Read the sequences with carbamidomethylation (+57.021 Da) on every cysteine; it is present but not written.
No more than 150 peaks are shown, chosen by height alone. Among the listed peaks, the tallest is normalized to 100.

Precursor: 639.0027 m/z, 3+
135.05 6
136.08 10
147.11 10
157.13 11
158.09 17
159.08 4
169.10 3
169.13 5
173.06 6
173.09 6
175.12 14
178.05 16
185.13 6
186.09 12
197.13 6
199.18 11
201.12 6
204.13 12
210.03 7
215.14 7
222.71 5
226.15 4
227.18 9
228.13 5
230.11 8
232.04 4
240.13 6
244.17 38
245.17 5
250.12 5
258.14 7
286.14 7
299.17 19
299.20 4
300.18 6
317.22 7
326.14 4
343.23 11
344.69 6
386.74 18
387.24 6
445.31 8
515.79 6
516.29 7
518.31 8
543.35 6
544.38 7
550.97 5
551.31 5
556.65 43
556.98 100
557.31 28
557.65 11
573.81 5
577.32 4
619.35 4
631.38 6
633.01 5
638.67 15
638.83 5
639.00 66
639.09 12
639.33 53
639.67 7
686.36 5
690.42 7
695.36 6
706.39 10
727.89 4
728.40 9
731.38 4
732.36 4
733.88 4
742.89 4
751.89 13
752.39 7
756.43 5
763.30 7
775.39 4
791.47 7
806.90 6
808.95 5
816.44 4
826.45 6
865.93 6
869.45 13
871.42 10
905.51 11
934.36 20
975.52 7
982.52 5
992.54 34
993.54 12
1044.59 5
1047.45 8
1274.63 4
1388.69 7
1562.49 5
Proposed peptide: ALTQLNYELYSTGGTKR, probability 99%
Modified residues: none | Molecular formula: C84H135N23O28 | Precursor mass error: +0.8 ppm | Backbone bonds with an ion: 9 of 16 | Organism: Staphylococcus aureus
Peak assignments:
  158.09 y1-NH3
  175.12 y1
  869.45 y8
  157.13 a2
  136.08 immonium Y
  706.39 y7
  518.31 y5
  1388.69 y12
  865.93 y15++
  185.13 b2
  806.90 y14-NH3++
  344.69 y7-H2O++
  982.52 y9
  633.01 p-H2O+++
  742.89 y13-NH3++
  1274.63 y11
  619.35 y6

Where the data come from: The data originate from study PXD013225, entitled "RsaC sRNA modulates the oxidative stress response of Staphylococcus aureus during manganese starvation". The origin of the sample is Staphylococcus aureus. Recorded for this sample: material: cytoplasmic proteins; method: label-free nanoLC-MS/MS. Cleavage enzyme: trypsin.